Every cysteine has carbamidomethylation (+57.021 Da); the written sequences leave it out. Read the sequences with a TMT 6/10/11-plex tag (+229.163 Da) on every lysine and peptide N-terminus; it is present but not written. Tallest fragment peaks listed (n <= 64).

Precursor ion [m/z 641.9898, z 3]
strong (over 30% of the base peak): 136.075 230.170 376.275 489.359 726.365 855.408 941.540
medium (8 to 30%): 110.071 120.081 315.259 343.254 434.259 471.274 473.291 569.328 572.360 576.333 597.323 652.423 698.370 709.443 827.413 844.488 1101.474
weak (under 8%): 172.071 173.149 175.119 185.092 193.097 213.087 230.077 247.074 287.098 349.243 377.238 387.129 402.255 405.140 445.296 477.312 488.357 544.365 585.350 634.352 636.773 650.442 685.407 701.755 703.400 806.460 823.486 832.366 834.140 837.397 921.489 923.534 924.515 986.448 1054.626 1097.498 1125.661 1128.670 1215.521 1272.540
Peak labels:
376.275,y1 +K
489.359,y2 +L
652.423,y3 +Y
709.443,y4 +G
823.486,y5 +N
377.238,b1 +F
434.259,b2 +G
597.323,b3 +Y
726.365,b4 +E
855.408,b5 +E
986.448,b6 +M
1101.474,b7 +D
1215.521,b8 +N
1272.540,b9 +G
806.460,y5-NH3
921.489,y6-NH3
837.397,b5-H2O
349.243,a1
569.328,a3
698.370,a4
827.413,a5
172.071,int NG
230.077,int DN
247.074,int MD
287.098,int DNG
120.081,imm. F
136.075,imm. Y
230.170,whole tag
Top candidate: FGYEEMDNGYLK
Match confidence: 0.99
Also possible: none in contention
Modified residues: only the fixed ones
Monoisotopic mass: 1922.9490 Da
Precursor mass error: -0.7 ppm
Explained intensity: 65%
Backbone bonds with an ion: 11 of 11
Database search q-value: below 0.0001
Measured neutral mass: 1922.948 Da
Probably mixed in: LPPILTSASR [z=2] - y1 175.119, y6 634.352, b4 650.442, y8 844.488, y9 941.540

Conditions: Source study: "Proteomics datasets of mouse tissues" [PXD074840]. Sample organism: Mus musculus. Proteolysis: trypsin. How were the spectra acquired? On Orbitrap Exploris 240, using HCD.